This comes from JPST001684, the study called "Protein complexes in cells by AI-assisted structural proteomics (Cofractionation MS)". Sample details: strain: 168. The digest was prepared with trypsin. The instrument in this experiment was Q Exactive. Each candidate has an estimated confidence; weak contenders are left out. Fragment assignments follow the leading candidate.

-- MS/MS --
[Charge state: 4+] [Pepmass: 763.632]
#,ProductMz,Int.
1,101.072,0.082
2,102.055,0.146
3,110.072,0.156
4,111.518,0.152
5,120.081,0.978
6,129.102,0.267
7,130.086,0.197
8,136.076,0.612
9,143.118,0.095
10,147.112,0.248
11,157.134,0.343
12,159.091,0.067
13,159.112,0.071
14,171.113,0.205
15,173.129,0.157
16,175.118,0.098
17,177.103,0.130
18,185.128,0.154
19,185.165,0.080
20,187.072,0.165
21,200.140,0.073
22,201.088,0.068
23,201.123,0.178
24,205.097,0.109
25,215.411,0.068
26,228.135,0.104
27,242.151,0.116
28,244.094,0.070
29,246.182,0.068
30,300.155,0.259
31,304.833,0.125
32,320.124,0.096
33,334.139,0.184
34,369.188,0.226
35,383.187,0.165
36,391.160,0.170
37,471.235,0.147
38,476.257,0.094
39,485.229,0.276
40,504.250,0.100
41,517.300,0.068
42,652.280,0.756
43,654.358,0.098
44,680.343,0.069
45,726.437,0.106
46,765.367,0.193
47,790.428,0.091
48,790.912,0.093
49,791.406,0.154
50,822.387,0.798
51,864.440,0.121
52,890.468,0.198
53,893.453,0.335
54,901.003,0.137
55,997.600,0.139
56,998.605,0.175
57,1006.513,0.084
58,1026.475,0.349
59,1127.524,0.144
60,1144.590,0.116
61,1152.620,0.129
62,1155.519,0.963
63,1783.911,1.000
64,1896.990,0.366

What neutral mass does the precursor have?
With 1.00728 as the proton mass, (m/z − 1.00728) × 4 = 3050.499 Da.

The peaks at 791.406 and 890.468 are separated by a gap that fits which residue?
A difference of 99.062 is observed; it matches valine (V), residue mass 99.068.

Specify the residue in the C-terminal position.
K = lysine.

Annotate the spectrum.
147.112 (y1 +K), 517.300 (y4 +EQL), 654.358 (y5 +H), 791.406 (y6 +H), 890.468 (y7 +V), 1152.620 (y9 +YV), 790.428 (y13++), 1783.911 (y15 +GF), 1896.990 (y16 +I), 205.097 (b3++ +DRH), 652.280 (b5 +EN), 765.367 (b6 +I), 383.187 (b6++), 822.387 (b7 +G), 485.229 (b8++ +F), 1026.475 (b9 +G), 1155.519 (b10 +E), 129.102 (y1-H2O), 130.086 (y1-NH3), 1127.524 (a10), 143.118 (internal IG-CO), 157.134 (internal AL-CO), 171.113 (internal IG), 185.128 (internal AL), 187.072 (internal GE), 200.140 (internal NI-CO), 228.135 (internal NI), 242.151 (internal LQ), 244.094 (internal EN), 300.155 (internal GEI), 320.124 (internal GFD), 334.139 (internal FGE), 391.160 (internal GFGE), 101.072 (Imm-Q), 102.055 (Imm-E), 110.072 (Imm-H), 120.081 (Imm-F), 136.076 (Imm-Y)

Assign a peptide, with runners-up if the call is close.
DRHENIGFGEIGFDALQYVVHHEQLK
Posterior probability: 0.99